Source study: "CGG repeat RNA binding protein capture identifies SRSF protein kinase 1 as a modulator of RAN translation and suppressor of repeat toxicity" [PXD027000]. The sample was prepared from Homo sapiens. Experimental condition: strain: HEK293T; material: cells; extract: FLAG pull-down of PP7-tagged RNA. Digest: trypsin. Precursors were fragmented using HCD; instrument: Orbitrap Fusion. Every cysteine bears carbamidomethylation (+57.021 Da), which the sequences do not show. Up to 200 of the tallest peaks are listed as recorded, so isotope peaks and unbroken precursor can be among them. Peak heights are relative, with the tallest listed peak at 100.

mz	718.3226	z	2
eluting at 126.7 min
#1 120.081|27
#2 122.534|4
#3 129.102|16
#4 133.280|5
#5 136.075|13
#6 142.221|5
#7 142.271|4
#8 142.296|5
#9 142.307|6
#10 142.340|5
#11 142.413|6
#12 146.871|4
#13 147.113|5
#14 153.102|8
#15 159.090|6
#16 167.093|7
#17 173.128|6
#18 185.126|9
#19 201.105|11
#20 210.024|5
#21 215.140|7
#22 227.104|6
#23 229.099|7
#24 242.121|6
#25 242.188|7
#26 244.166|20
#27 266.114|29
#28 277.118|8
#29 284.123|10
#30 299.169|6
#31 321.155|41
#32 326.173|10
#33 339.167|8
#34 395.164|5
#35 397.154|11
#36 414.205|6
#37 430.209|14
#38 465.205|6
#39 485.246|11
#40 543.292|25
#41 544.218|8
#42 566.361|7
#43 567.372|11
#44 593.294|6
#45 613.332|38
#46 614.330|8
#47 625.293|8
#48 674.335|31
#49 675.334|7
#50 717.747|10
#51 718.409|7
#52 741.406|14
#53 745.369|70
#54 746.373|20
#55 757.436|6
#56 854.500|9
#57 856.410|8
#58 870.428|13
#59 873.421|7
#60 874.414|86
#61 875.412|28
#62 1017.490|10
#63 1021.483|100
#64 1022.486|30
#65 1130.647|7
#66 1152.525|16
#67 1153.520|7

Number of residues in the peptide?
Residue count: 12.

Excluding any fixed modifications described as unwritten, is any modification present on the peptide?
Yes, the peptide is modified: a heavy SILAC label on R12.

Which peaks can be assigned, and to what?
y1 +R[Label:13C(6)15N(4)] 185.13, y2 +N 299.17, y3 +M 430.21, y4 +I 543.29, y5 +M 674.34, y6 +A 745.37, y7 +E 874.41, y8 +F 1021.48, y9 +M 1152.53, y10(2+) +P 625.29, b3 +EGP 284.12, y7-H2O 856.41, b3-H2O 266.11, b4-H2O 397.15, b5-H2O 544.22, int(PM-CO) 201.11, int(PM) 229.10, int(FE) 277.12, imm. F 120.08, y5 isotope 675.33, y6 isotope 746.37, y7 isotope 875.41, y8 isotope 1022.49, y9 isotope 1153.52

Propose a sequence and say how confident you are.
EGPMFEAMIMNR[Label:13C(6)15N(4)]
Confidence: very strong